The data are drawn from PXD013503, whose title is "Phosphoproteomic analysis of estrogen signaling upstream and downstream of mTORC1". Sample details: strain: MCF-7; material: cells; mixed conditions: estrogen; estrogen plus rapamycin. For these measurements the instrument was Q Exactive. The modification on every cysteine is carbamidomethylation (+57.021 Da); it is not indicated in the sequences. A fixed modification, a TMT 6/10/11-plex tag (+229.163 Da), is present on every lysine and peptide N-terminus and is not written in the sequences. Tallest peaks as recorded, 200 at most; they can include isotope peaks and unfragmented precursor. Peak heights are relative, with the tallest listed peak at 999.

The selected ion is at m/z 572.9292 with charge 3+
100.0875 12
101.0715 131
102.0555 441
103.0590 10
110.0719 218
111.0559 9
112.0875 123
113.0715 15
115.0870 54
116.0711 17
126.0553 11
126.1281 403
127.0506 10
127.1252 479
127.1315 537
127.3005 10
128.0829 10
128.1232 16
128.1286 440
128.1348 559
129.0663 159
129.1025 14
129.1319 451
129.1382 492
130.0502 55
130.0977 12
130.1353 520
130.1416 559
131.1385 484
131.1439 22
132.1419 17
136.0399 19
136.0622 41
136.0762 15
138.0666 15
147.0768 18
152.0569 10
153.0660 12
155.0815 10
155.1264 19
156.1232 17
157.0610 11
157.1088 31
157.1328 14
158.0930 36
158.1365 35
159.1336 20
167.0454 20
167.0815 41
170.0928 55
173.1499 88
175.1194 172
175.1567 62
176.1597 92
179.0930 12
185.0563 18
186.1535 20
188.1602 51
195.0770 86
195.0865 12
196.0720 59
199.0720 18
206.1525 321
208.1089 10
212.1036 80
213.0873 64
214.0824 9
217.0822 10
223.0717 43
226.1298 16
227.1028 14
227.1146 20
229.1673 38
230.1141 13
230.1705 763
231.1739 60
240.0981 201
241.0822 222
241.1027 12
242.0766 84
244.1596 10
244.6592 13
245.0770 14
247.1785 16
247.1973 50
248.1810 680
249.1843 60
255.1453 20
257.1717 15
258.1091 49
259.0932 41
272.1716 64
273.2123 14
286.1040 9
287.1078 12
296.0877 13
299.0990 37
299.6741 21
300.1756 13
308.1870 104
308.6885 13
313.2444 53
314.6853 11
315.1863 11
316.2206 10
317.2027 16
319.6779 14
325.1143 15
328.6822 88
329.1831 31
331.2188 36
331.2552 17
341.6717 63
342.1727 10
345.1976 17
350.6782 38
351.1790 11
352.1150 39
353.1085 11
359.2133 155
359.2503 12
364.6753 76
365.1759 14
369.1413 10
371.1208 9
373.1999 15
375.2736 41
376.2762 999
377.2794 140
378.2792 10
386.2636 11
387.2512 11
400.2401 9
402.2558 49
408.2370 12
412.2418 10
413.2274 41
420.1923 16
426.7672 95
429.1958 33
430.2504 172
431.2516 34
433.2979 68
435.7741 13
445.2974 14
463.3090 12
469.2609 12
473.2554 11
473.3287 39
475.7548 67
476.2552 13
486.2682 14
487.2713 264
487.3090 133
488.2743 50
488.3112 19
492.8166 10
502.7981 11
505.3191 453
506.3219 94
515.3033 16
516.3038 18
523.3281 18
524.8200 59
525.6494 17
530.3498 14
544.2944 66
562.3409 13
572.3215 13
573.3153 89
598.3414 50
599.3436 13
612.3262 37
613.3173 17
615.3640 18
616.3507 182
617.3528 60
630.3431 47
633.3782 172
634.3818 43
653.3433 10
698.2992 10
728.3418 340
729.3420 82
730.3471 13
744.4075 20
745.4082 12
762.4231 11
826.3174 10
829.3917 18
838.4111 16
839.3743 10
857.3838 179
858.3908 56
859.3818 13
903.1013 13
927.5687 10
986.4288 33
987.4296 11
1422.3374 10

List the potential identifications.
EAGGS(ph)DEEQEK - 99%

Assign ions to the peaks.
376.2762 is y1 +K | 505.3191 is y2 +E | 633.3782 is y3 +Q | 762.4231 is y4 +E | 359.2133 is b1 +E | 430.2504 is b2 +A | 487.2713 is b3 +G | 544.2944 is b4 +G | 826.3174 is b6 +S(ph)D | 359.2503 is y1-NH3 | 487.3090 is y2-H2O | 244.1596 is y2-H2O++ | 615.3640 is y3-H2O | 616.3507 is y3-NH3 | 308.1870 is y3-H2O++ | 744.4075 is y4-H2O | 373.1999 is y4-NH3++ | 412.2418 is b2-H2O | 469.2609 is b3-H2O | 613.3173 is b5-H3PO4 | 728.3418 is b6-H3PO4 | 857.3838 is b7-H3PO4 | 986.4288 is b8-H3PO4 | 331.2188 is a1 | 402.2558 is a2 | 516.3038 is a4 | 101.0715 is imm Q | 102.0555 is imm E | 230.1705 is tag ion | 126.1281 is tag reporter | 127.1252 is tag reporter | 127.1315 is tag reporter | 128.1232 is tag reporter | 128.1286 is tag reporter | 128.1348 is tag reporter | 129.1319 is tag reporter | 129.1382 is tag reporter | 130.1353 is tag reporter | 130.1416 is tag reporter | 131.1385 is tag reporter | 131.1439 is tag reporter | 103.0590 is imm E iso1 | 132.1419 is tag reporter iso1 | 231.1739 is tag ion iso1 | 308.6885 is y3-H2O++ iso1 | 377.2794 is y1 iso1 | 378.2792 is y1 iso2 | 431.2516 is b2 iso1 | 488.2743 is b3 iso1 | 488.3112 is y2-H2O iso1 | 506.3219 is y2 iso1 | 617.3528 is y3-NH3 iso1 | 634.3818 is y3 iso1 | 729.3420 is b6-H3PO4 iso1 | 730.3471 is b6-H3PO4 iso2 | 745.4082 is y4-H2O iso1 | 858.3908 is b7-H3PO4 iso1 | 859.3818 is b7-H3PO4 iso2 | 987.4296 is b8-H3PO4 iso1

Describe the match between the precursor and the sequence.
A theoretical m/z of 572.9292 puts the error at 0.0 ppm.

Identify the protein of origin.
RNA polymerase II-associated factor 1 homolog (PAF1, Q8N7H5), residues 390 to 400.